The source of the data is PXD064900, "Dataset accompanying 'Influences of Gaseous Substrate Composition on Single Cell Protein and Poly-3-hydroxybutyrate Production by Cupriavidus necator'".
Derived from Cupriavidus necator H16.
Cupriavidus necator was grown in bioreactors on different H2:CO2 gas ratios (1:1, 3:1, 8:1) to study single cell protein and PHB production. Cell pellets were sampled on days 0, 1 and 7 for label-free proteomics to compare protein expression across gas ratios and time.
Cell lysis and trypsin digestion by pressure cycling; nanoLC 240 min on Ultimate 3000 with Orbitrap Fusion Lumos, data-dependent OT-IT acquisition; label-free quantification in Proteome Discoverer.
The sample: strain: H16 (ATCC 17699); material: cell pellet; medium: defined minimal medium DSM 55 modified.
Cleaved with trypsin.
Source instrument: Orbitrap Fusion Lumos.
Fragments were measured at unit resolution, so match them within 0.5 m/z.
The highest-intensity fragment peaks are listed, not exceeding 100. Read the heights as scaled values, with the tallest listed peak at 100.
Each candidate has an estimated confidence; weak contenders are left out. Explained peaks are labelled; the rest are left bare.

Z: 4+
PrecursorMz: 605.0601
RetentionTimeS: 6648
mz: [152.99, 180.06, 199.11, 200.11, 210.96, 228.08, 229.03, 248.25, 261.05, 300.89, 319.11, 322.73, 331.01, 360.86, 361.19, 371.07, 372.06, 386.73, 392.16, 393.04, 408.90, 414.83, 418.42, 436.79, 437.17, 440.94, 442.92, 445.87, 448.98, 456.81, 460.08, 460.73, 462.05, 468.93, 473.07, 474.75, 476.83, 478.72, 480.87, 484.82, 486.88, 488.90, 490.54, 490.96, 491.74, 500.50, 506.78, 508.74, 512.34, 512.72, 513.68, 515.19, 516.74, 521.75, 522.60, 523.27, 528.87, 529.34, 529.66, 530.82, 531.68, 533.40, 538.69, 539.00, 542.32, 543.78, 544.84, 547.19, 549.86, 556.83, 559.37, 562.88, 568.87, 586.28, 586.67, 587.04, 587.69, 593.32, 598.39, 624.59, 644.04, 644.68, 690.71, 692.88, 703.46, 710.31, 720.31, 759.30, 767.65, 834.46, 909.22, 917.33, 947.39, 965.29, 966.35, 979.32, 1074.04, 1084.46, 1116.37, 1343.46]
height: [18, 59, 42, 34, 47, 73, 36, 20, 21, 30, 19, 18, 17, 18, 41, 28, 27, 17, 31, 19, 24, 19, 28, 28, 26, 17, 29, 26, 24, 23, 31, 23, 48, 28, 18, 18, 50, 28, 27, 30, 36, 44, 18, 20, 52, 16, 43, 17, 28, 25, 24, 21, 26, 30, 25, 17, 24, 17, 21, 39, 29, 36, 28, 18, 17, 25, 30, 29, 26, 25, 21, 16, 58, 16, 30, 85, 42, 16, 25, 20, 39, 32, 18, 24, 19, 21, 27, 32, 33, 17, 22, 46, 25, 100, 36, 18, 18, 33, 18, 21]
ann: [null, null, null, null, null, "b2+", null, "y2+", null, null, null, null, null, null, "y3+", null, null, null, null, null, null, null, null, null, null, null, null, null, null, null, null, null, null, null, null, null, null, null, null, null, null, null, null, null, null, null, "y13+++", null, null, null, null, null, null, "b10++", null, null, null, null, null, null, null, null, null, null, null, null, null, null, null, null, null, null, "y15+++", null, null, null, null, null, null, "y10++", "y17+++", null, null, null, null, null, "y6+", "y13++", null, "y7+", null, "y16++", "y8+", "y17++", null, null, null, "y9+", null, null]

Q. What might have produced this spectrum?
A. VQIM(ox)PEADAAKYHINPFDLTK (99%)

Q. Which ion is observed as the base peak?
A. Ion y17++ is the peak at m/z 965.29: the last 17 residues (PEADAAKYHINPFDLTK), charge 2+.

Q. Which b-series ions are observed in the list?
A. b2 and b10.

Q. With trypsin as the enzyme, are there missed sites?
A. Yes; the enzyme missed 1, after K11.